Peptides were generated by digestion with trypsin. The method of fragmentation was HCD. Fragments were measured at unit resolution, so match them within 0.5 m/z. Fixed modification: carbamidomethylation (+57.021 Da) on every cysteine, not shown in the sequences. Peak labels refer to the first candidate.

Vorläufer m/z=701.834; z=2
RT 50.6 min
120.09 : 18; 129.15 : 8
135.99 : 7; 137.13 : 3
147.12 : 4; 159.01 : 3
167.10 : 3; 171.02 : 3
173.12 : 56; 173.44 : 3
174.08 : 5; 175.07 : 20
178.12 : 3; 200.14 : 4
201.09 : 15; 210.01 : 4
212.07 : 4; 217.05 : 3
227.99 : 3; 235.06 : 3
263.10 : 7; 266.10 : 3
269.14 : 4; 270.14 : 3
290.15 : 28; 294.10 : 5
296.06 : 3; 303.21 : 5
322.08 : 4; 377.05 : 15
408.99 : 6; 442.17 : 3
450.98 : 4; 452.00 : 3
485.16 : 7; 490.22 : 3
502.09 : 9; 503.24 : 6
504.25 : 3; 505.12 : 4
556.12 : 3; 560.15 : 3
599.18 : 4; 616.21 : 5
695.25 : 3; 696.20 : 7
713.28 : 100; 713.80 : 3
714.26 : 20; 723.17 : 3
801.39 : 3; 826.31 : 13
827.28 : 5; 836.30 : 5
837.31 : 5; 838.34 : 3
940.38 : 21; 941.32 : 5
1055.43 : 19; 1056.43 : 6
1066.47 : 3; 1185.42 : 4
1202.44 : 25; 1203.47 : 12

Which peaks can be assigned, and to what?
120.09 → imm. F
173.12 → a2
175.07 → y1
201.09 → b2
290.15 → y2
485.16 → y4-NH3
502.09 → y4
560.15 → b5-NH3
599.18 → y5-NH3
616.21 → y5
695.25 → y6-H2O
696.20 → y6-NH3
713.28 → y6
826.31 → y7
827.28 → y7 13C
940.38 → y8
941.32 → y8 13C
1055.43 → y9
1056.43 → y9 13C
1185.42 → y10-NH3
1202.44 → y10
1203.47 → y10 13C

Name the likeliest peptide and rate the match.
TVFDNLPNPDDR
Certainty: 0.99

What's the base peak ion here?
m/z 713.28 corresponds to y6, i.e. the last 6 residues (PNPDDR), charge 1+.